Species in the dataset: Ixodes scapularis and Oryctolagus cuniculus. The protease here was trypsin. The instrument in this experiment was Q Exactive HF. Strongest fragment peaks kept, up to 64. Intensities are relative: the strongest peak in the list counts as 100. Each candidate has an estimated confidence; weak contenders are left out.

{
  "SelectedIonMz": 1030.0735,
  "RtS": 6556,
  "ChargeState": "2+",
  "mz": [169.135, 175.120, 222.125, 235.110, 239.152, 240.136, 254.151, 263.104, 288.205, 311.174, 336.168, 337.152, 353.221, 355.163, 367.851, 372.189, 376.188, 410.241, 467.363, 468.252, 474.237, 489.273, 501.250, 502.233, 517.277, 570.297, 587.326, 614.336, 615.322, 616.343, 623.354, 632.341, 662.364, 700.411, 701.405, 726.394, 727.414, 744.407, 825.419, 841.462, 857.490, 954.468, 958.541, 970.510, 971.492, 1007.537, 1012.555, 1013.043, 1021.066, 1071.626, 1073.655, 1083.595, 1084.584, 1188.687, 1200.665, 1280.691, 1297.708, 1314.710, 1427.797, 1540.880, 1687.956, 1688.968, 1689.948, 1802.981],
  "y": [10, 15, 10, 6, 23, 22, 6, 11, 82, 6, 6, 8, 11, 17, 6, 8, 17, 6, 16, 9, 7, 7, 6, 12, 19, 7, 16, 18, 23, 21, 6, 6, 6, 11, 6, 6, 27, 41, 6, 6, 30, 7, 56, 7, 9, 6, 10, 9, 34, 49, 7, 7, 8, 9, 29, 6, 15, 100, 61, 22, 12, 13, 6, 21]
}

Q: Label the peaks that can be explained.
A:
y11+: 1314.710
y2+: 288.205
y12+: 1427.797
y8+: 958.541
y9+: 1071.626
y6+: 744.407
prec-H2O++: 1021.066
y7+: 857.490
y10+: 1200.665
b6-H2O+: 727.414
b5-NH3+: 615.322
b2-H2O+: 239.152
b2-NH3+: 240.136
y13+: 1540.880
y15+: 1802.981
y5+: 616.343
y4+: 517.277
b5-H2O+: 614.336
int(DFL): 376.188
b3-NH3+: 355.163
y1+: 175.120
y14+ M+1: 1688.968
b4-NH3+: 502.233
y14+: 1687.956
int(DF): 263.104
b8-NH3+: 971.492
b9-NH3+: 1084.584
b3+: 372.189
int(DFLI): 489.273
b8-H2O+: 970.510
b9-H2O+: 1083.595
y6-H2O+: 726.394
b4-H2O+: 501.250
b7-H2O+: 841.462
int(DF-CO): 235.110
b5+: 632.341

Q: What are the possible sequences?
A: QKDFLINELTIQVNDLR
Match probability: 0.99

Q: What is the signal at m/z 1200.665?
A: Peak m/z 1200.665 -> y10+: the last 10 residues (ELTIQVNDLR), charge 1+.

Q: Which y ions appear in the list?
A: y1, y2, y4, y5, y6, y7, y8, y9, y10, y11, y12, y13, y14 and y15.

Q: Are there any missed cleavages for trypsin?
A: Total missed: 1 (after K2).